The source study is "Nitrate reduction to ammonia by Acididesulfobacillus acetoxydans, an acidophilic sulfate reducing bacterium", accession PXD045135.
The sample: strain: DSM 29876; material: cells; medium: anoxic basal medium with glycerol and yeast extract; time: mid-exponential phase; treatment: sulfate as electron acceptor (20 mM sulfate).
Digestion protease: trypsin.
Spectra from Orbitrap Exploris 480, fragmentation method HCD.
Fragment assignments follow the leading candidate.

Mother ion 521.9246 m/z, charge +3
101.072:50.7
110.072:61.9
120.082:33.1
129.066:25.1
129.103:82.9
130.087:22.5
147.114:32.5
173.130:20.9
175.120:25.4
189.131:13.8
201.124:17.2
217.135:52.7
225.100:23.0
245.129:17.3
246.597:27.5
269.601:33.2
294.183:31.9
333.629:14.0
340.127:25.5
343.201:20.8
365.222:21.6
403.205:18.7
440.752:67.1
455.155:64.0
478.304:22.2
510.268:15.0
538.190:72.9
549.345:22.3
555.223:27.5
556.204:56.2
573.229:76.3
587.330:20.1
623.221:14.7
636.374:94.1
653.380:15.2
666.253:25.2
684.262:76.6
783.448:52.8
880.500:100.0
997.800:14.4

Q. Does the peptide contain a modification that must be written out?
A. No, nothing to report.

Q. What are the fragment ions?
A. 147.114 y1 +K, 294.183 y2 +F, 365.222 y3 +A, 478.304 y4 +L, 549.345 y5 +A, 636.374 y6 +S, 783.448 y7 +F, 880.500 y8 +P, 440.752 y8++, 225.100 b2 +HS, 340.127 b3 +D, 455.155 b4 +D, 556.204 b5 +T, 684.262 b6 +Q, 129.103 y1-H2O, 130.087 y1-NH3, 538.190 b5-H2O, 269.601 b5-H2O++, 666.253 b6-H2O, 333.629 b6-H2O++, 217.135 PF-CO internal, 245.129 PF internal, 343.201 SALA internal, 101.072 Imm-Q, 110.072 Imm-H, 120.082 Imm-F

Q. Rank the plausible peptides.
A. HSDDTQPFSALAFK [0.99]

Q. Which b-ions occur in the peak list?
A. b2, b3, b4, b5 and b6.

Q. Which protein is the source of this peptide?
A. Elongation factor G (fusA, A0A8S0W1Y7), residues 301 to 314.

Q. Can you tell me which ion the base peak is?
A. The ion y8 gives the peak at m/z 880.500; it corresponds to the last 8 residues (PFSALAFK), charge 1+.